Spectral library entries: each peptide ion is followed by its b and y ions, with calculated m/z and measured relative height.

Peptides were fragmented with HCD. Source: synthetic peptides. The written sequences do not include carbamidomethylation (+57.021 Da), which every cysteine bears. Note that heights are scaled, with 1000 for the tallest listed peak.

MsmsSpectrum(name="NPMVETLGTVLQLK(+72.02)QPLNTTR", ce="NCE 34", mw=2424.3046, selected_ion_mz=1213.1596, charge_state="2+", peak_list={175.119: (376, "y1"), 212.103: (460, "b2"), 276.167: (74, "y2"), 343.143: (719, "b3"), 377.214: (141, "y3"), 442.212: (415, "b4"), 491.257: (125, "y4"), 571.254: (235, "b5"), 604.341: (47, "y5"), 672.302: (131, "b6"), 701.394: (1000, "y6"), 785.386: (106, "b7"), 829.453: (391, "y7"), 911.493: (95, "b16++"), 1029.569: (334, "y8"), 1142.653: (361, "y9"), 1270.711: (426, "y10"), 1383.795: (882, "y11"), 1482.864: (251, "y12"), 1583.911: (229, "y13"), 1596.867: (53, "b14"), 1640.933: (911, "y14"), 1754.017: (187, "y15"), 1855.065: (123, "y16"), 1984.107: (176, "y17")})

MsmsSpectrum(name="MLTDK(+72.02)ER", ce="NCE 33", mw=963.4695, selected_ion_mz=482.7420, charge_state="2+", peak_list={175.119: (166, "y1"), 245.132: (84, "b2"), 304.162: (36, "y2"), 310.156: (3, "y4++"), 346.180: (14, "b3"), 360.680: (13, "y5++"), 504.278: (263, "y3"), 619.305: (193, "y4"), 661.323: (8, "b5"), 720.352: (1000, "y5"), 833.436: (280, "y6")})

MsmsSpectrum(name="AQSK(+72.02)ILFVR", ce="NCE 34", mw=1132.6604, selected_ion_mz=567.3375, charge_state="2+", peak_list={175.119: (255, "y1"), 200.103: (254, "b2"), 274.187: (78, "y2"), 287.135: (35, "b3"), 357.213: (9, "b6++"), 421.256: (229, "y3"), 424.274: (11, "y6++"), 467.790: (11, "y7++"), 487.251: (16, "b4"), 534.340: (357, "y4"), 600.335: (7, "b5"), 647.424: (405, "y5"), 847.540: (192, "y6"), 934.572: (1000, "y7"), 1062.631: (9, "y8")})

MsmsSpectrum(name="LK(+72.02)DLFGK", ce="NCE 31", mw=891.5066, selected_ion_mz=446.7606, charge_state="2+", peak_list={147.113: (195, "y1"), 204.134: (602, "y2"), 314.207: (234, "b2"), 345.197: (3, "b5++"), 351.203: (379, "y3"), 390.219: (77, "y6++"), 429.234: (477, "b3"), 464.287: (208, "y4"), 542.318: (84, "b4"), 579.314: (874, "y5"), 689.387: (28, "b5"), 746.408: (1, "b6"), 779.430: (1000, "y6")})

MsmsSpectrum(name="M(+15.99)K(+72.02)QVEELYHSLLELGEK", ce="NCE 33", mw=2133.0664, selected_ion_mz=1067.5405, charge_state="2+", peak_list={147.113: (428, "y1"), 276.155: (162, "y2"), 333.177: (674, "y3"), 348.159: (1000, "b2"), 446.261: (507, "y4"), 476.217: (984, "b3"), 575.304: (408, "y5"), 688.388: (214, "y6"), 704.328: (88, "b5"), 801.472: (123, "y7"), 833.371: (84, "b6"), 888.504: (389, "y8"), 946.455: (114, "b7"), 1025.563: (430, "y9"), 1188.626: (336, "y10"), 1430.753: (131, "y12"), 1559.777: (192, "b12"), 1559.795: (192, "y13"), 1658.864: (160, "y14")})

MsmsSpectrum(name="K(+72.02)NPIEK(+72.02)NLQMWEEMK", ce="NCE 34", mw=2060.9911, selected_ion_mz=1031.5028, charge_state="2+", peak_list={147.113: (224, "y1"), 278.153: (218, "y2"), 315.166: (1000, "b2"), 407.196: (145, "y3"), 412.219: (237, "b3"), 525.303: (86, "b4"), 536.238: (274, "y4"), 541.298: (77, "b8++"), 654.346: (184, "b5"), 722.318: (360, "y5"), 853.358: (304, "y6"), 854.462: (53, "b6"), 874.423: (120, "y13++"), 981.417: (233, "y7"), 1081.589: (99, "b8"), 1094.501: (185, "y8"), 1208.544: (328, "y9"), 1408.660: (243, "y10"), 1537.703: (290, "y11"), 1650.787: (60, "y12"), 1747.839: (160, "y13")})

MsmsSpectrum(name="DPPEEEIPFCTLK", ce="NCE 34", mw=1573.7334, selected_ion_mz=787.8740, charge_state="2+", peak_list={147.113: (94, "y1"), 213.087: (263, "b2"), 260.197: (40, "y2"), 310.140: (102, "b3"), 361.245: (47, "y3"), 439.182: (60, "b4"), 521.275: (126, "y4"), 568.225: (41, "b5"), 668.344: (53, "y5"), 681.834: (68, "y11++"), 697.268: (101, "b6"), 730.361: (173, "y12++"), 765.396: (1000, "y6"), 810.352: (92, "b7"), 878.480: (162, "y7"), 1007.523: (108, "y8"), 1136.566: (173, "y9"), 1265.608: (110, "y10"), 1362.661: (455, "y11")})

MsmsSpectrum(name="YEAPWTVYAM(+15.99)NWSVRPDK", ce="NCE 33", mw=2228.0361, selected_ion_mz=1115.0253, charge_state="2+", peak_list={147.113: (294, "y1"), 293.113: (1000, "b2"), 359.193: (312, "y3"), 364.150: (442, "b3"), 515.294: (389, "y4"), 614.362: (159, "y5"), 701.394: (516, "y6"), 887.473: (194, "y7"), 1001.516: (458, "y8"), 1148.552: (524, "y9"), 1219.589: (413, "y10"), 1382.652: (971, "y11"), 1481.721: (197, "y12"), 1582.768: (200, "y13")})

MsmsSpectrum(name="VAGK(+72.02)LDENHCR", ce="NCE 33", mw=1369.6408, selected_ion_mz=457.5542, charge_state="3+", peak_list={171.113: (1000, "b2"), 175.119: (625, "y1"), 228.134: (80, "b3"), 428.250: (39, "b4"), 600.775: (652, "y9++"), 1200.543: (123, "y9")})

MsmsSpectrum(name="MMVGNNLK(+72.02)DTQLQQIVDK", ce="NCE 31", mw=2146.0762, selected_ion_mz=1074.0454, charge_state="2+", peak_list={147.113: (230, "y1"), 262.140: (574, "y2"), 263.088: (197, "b2"), 361.208: (498, "y3"), 362.157: (86, "b3"), 474.292: (648, "y4"), 533.221: (35, "b5"), 538.249: (8, "b9++"), 594.317: (74, "y10++"), 602.351: (1000, "y5"), 647.264: (37, "b6"), 730.409: (68, "y6"), 760.348: (185, "b7"), 773.374: (37, "b13++"), 837.403: (44, "b14++"), 843.493: (101, "y7"), 893.471: (137, "y15++"), 943.479: (241, "b16++"), 960.464: (143, "b8"), 971.552: (74, "y8"), 1008.525: (28, "y17++"), 1072.600: (132, "y9"), 1075.491: (28, "b9"), 1187.627: (320, "y10"), 1304.597: (13, "b11"), 1387.743: (349, "y11"), 1500.827: (34, "y12"), 1614.870: (46, "y13"), 1673.799: (27, "b14"), 1728.913: (11, "y14"), 1785.934: (96, "y15"), 1885.003: (7, "y16"), 1885.951: (14, "b16")})